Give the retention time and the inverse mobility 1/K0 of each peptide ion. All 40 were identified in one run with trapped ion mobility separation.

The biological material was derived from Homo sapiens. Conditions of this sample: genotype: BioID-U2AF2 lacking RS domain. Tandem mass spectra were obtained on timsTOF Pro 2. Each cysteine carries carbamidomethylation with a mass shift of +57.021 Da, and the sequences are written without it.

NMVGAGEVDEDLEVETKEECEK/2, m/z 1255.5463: 60.5 min, 1/K0 1.390
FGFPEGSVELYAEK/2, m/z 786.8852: 76.5 min, 1/K0 1.058
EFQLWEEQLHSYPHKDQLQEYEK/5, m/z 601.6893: 66.6 min, 1/K0 0.914
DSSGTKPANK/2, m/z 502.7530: 8.9 min, 1/K0 0.816
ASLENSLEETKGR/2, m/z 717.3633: 37.2 min, 1/K0 1.014
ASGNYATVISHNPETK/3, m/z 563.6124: 39.3 min, 1/K0 0.881
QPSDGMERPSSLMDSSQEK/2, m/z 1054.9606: 45.5 min, 1/K0 1.172
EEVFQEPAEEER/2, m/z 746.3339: 47.1 min, 1/K0 1.004
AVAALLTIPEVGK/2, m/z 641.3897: 79.8 min, 1/K0 0.978
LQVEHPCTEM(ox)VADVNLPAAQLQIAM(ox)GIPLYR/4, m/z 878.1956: 89.9 min, 1/K0 1.085
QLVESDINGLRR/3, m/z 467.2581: 47.6 min, 1/K0 0.791
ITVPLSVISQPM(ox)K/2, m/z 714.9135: 72.3 min, 1/K0 1.009
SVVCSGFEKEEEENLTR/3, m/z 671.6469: 54.4 min, 1/K0 0.918
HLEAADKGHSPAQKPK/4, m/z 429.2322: 16.1 min, 1/K0 0.783
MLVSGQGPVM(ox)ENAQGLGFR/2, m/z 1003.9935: 68.3 min, 1/K0 1.182
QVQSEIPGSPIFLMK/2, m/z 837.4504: 82.1 min, 1/K0 1.087
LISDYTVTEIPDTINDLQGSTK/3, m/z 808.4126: 86.4 min, 1/K0 0.945
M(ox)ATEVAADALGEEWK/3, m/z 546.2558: 65.7 min, 1/K0 0.903
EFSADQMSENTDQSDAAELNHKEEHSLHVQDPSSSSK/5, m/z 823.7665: 51.3 min, 1/K0 1.059
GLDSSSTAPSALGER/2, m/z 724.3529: 45.2 min, 1/K0 1.016
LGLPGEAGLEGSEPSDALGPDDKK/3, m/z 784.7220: 66.6 min, 1/K0 1.032
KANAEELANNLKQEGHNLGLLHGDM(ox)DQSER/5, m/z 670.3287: 61.1 min, 1/K0 0.958
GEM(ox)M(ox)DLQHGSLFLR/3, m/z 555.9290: 56.9 min, 1/K0 0.892
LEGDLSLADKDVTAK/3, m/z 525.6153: 53.4 min, 1/K0 0.874
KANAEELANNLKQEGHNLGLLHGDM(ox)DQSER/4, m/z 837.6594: 61.1 min, 1/K0 1.062
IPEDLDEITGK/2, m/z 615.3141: 60.9 min, 1/K0 0.950
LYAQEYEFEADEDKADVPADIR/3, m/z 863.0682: 68.6 min, 1/K0 0.981
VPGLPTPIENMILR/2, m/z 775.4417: 92.0 min, 1/K0 1.058
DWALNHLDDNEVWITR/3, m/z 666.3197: 83.7 min, 1/K0 0.865
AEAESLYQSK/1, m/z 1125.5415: 35.3 min, 1/K0 1.422
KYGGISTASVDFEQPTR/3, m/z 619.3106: 55.6 min, 1/K0 0.905
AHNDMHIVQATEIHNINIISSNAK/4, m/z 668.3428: 61.0 min, 1/K0 0.991
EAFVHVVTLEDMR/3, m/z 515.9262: 69.5 min, 1/K0 0.812
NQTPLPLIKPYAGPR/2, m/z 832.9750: 62.0 min, 1/K0 1.115
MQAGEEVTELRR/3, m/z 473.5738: 39.4 min, 1/K0 0.813
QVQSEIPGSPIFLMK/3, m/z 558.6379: 82.1 min, 1/K0 0.852
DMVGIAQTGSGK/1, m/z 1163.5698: 44.4 min, 1/K0 1.422
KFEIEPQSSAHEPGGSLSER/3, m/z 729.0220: 45.7 min, 1/K0 0.988
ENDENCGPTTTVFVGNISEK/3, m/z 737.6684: 63.9 min, 1/K0 0.996
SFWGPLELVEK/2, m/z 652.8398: 90.1 min, 1/K0 0.950